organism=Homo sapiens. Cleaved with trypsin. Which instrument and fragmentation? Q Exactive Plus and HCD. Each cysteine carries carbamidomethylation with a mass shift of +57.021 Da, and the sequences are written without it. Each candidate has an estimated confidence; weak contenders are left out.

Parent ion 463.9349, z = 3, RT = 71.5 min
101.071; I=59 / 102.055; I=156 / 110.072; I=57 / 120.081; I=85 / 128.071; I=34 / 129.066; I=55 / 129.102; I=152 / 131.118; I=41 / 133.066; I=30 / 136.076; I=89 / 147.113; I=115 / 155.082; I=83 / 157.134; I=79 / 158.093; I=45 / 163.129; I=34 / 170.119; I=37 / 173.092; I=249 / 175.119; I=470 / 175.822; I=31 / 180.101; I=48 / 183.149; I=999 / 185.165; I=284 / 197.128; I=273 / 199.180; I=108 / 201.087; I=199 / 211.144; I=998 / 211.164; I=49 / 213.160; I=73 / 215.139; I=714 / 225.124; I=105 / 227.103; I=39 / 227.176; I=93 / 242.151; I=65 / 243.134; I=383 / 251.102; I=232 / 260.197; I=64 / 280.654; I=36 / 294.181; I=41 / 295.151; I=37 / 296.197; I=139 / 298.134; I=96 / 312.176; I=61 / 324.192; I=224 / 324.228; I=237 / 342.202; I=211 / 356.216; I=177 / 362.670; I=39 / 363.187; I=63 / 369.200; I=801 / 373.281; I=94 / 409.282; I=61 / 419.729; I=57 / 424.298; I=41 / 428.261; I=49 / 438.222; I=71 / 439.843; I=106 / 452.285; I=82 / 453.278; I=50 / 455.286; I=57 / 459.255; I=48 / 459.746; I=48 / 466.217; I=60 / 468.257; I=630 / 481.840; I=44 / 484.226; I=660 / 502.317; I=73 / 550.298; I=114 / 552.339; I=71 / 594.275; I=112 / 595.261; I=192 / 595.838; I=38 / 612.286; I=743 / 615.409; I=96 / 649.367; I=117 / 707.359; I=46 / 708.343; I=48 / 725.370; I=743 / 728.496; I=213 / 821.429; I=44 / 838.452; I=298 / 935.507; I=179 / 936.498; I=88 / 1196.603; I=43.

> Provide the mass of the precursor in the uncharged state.
1388.783 Da, found by subtracting 1.00728 from the m/z and multiplying the difference by 3.

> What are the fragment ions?
175.119 [y1 +R], 312.176 [y2 +H], 369.200 [y3 +G], 484.226 [y4 +N(deam)], 612.286 [y5 +Q], 725.370 [y6 +I], 363.187 [y6 2+], 838.452 [y7 +L], 419.729 [y7 2+], 935.507 [y8 +P], 468.257 [y8 2+], 243.134 [b2 +EL], 342.202 [b3 +V], 455.286 [b4 +I], 552.339 [b5 +P], 158.093 [y1-NH3], 295.151 [y2-NH3], 466.217 [y4-H2O], 595.261 [y5-NH3], 298.134 [y5-NH3 2+], 708.343 [y6-NH3], 821.429 [y7-NH3], 459.746 [y8-NH3 2+], 225.124 [b2-H2O], 324.192 [b3-H2O], 102.055 [a1], 215.139 [a2], 183.149 [internal-IP-CO], 185.165 [internal-LV-CO], 199.180 [internal-LI-CO], 211.144 [internal-IP], 213.160 [internal-LV], 227.176 [internal-LI], 242.151 [internal-IQ], 324.228 [internal-IPL], 452.285 [internal-PLIQ], 101.071 [imm. Q], 110.072 [imm. H]

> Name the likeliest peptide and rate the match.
{"ELVIPLIQN(deam)GHR": 0.99}

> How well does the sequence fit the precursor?
m/z calculated: 463.9331. Resulting error: +3.8 ppm.

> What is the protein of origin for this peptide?
G-patch domain and KOW motifs-containing protein (GPKOW, Q92917), residues 68 to 79.

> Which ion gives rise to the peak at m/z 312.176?
The annotation at m/z 312.176 is y2, which stands for the last 2 residues (HR), charge 1+.